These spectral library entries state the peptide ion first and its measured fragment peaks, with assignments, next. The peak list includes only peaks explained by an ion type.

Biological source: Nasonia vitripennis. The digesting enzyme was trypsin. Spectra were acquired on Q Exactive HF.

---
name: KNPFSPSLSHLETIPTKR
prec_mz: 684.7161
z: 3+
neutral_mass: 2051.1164
peaks:
  1181.6624: 13  # y(10)
  957.5782: 24  # y(8)
  930.5037: 14  # b(17)-H2O++
  905.4952: 100  # y(16)++
  783.4383: 39  # y(14)++
  739.9191: 47  # y(13)++
  715.4449: 18  # y(6)
  682.3884: 28  # y(12)-H2O++
  501.3132: 49  # y(4)
  332.1587: 13  # int. PFS
  243.1463: 23  # b(2)
  226.1187: 34  # b(2)-NH3
  175.1189: 50  # y(1)
Probability correct: 99%

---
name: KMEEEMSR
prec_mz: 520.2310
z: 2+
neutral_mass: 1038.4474
peaks:
  911.3554: 40  # y(7)
  780.3184: 38  # y(6)
  762.3079: 4  # y(6)-H2O
  651.2719: 12  # y(5)
  511.7137: 19  # p-NH3++
  393.1905: 6  # y(3)
  260.1412: 4  # b(2)
  243.1152: 2  # b(2)-NH3
  175.1192: 18  # y(1)
  158.0918: 2  # y(1)-NH3
  104.0529: 5  # M immonium
  101.1077: 9  # a(1)
  84.0812: 100  # K-NH3 immonium
  84.0448: 3  # E-H2O immonium
Probability correct: 98%

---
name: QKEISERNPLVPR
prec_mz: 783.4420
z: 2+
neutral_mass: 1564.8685
peaks:
  1294.7134: 8  # b(11)
  1195.6456: 2  # b(10)
  1050.5795: 2  # y(9)-NH3
  851.5233: 2  # y(7)
  774.9346: 100  # p-NH3++
  774.4366: 84  # p-H2O++
  719.4167: 2  # y(12)++
  655.3687: 1  # y(11)++
  647.8589: 2  # b(11)++
  598.3218: 1  # b(10)++
  590.8416: 9  # y(10)++
  581.3791: 5  # y(5)
  426.2643: 2  # y(7)++
  371.2395: 1  # y(3)
  272.1712: 12  # y(2)
  255.1441: 7  # y(2)-NH3
  240.1348: 1  # b(2)-NH3
  239.1504: 2  # b(2)-H2O
  175.1194: 8  # y(1)
  112.0876: 1  # R-NH3 immonium
Probability correct: 99%